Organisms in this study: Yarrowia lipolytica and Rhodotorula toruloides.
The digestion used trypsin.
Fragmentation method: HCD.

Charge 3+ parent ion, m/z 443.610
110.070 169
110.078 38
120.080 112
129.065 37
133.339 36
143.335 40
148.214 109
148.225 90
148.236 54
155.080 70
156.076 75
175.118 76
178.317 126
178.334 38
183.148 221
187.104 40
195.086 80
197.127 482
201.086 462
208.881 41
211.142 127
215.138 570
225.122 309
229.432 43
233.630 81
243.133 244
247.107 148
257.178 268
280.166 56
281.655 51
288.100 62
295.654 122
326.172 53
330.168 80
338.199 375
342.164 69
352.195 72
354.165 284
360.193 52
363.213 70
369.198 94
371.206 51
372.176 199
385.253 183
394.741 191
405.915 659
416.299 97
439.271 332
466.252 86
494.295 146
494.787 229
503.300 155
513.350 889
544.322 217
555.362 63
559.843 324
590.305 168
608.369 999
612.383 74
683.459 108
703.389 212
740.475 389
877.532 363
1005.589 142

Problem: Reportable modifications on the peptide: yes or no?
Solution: No modifications to list.

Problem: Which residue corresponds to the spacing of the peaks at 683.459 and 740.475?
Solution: Difference 57.016, in line with glycine (G) (residue mass 57.021).

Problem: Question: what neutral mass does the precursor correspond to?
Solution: First m/z − 1.00728, then × 3: 1327.808 Da.

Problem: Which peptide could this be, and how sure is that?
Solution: LPIQHGGIPLRK (0.99)

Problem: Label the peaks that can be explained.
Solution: 416.299: y3 | 513.350: y4 | 257.178: y4^2 | 683.459: y6 | 740.475: y7 | 877.532: y8 | 439.271: y8^2 | 1005.589: y9 | 503.300: y9^2 | 559.843: y10^2 | 608.369: y11^2 | 405.915: y11^3 | 211.142: b2 | 703.389: b7 | 352.195: b7^2 | 494.787: y9-NH3^2 | 183.148: a2 | 195.086: internal-HG | 590.305: internal-PIQHGG | 110.070: imm H